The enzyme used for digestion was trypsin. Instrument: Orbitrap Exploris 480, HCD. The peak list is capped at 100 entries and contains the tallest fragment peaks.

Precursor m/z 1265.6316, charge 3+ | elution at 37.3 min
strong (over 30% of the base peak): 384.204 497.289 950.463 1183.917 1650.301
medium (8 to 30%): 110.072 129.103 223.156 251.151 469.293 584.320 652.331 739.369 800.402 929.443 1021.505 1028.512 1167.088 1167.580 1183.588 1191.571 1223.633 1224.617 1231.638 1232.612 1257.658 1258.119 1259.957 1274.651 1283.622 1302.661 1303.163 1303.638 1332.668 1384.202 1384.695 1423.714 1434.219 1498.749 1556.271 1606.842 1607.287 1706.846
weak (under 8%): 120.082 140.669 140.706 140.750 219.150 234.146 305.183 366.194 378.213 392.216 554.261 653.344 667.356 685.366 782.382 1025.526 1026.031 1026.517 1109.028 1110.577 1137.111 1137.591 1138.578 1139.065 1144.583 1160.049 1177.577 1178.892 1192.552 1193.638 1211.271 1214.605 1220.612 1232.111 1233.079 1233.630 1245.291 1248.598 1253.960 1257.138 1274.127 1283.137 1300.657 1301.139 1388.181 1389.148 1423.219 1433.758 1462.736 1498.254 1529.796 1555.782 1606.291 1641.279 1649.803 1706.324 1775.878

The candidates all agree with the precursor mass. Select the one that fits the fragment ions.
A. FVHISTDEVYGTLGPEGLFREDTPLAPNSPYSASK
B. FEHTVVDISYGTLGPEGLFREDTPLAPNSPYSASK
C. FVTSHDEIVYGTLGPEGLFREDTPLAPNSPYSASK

A fits best.

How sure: 99%
Fragment assignments: H immonium at 110.072 | F immonium at 120.082 | y1-18 at 129.103 | a2 at 219.150 | HI-28 internal at 223.156 | y2 at 234.146 | HI internal at 251.151 | y3 at 305.183 | b3-18 at 366.194 | b3 at 384.204 | y4 at 392.216 | a4 at 469.293 | b4 at 497.289 | b5 at 584.320 | y6 at 652.331 | b6-18 at 667.356 | b6 at 685.366 | y7 at 739.369 | b7-18 at 782.382 | b7 at 800.402 | b8 at 929.443 | y9 at 950.463 | y10 at 1021.505 | y19^2 at 1025.526 | y19^2+i at 1026.031 | b9 at 1028.512 | y21^2 at 1138.578 | y22^2 at 1167.088 | y22^2+i at 1167.580 | y33^3 at 1183.588 | b10 at 1191.571 | y12-17 at 1214.605 | a11 at 1220.612 | y23^2 at 1223.633 | y12 at 1231.638 | b22^2 at 1232.111 | b11 at 1248.598 | p-17^3 at 1259.957 | y24^2 at 1274.127 | y25^2 at 1302.661 | y25^2+i at 1303.163 | y13 at 1332.668 | y26^2 at 1384.202 | y26^2+i at 1384.695 | b26^2 at 1423.219 | b13 at 1462.736 | y28^2 at 1498.254 | y29^2 at 1555.782 | y29^2+i at 1556.271 | y30^2 at 1606.291 | y31-17^2 at 1641.279 | y31^2 at 1649.803 | y32^2 at 1706.324